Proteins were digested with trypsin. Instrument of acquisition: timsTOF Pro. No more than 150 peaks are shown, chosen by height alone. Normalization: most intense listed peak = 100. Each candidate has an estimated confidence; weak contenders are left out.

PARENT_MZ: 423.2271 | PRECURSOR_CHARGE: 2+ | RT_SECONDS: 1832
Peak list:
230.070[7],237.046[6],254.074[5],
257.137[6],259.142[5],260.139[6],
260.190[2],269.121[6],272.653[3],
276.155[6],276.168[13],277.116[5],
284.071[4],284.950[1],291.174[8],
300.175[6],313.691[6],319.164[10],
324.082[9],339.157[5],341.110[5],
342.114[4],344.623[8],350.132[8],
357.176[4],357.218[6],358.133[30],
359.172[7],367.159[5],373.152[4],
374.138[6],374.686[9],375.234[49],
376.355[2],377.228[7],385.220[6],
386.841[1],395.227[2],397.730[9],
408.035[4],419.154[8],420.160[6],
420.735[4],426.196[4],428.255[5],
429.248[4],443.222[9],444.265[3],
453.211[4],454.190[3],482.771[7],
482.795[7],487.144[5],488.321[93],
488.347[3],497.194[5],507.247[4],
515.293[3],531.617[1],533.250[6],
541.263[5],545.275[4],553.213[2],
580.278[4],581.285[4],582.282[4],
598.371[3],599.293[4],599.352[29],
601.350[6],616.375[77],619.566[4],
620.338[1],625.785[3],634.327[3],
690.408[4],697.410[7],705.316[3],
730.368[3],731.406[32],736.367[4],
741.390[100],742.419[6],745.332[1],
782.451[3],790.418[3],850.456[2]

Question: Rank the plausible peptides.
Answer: NDQLVTR
Reliability: 99%

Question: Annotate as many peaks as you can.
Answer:
m/z 276.17: y2+ +TR
m/z 375.23: y3+ +V
m/z 488.32: y4+ +L
m/z 616.38: y5+ +Q
m/z 731.41: y6+ +D
m/z 358.13: b3+ +NDQ
m/z 259.14: y2-NH3+
m/z 357.22: y3-H2O+
m/z 598.37: y5-H2O+
m/z 599.35: y5-NH3+
m/z 300.18: y5-NH3++
m/z 341.11: b3-NH3+
m/z 453.21: b4-H2O+
m/z 454.19: b4-NH3+
m/z 357.18: internal-DQL

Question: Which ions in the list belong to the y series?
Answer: y2, y3, y4, y5 and y6.

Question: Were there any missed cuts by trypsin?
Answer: No missed sites.

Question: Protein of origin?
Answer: Small ribosomal subunit protein uS7 (rpsG, A5FMY4), residues 18 to 24.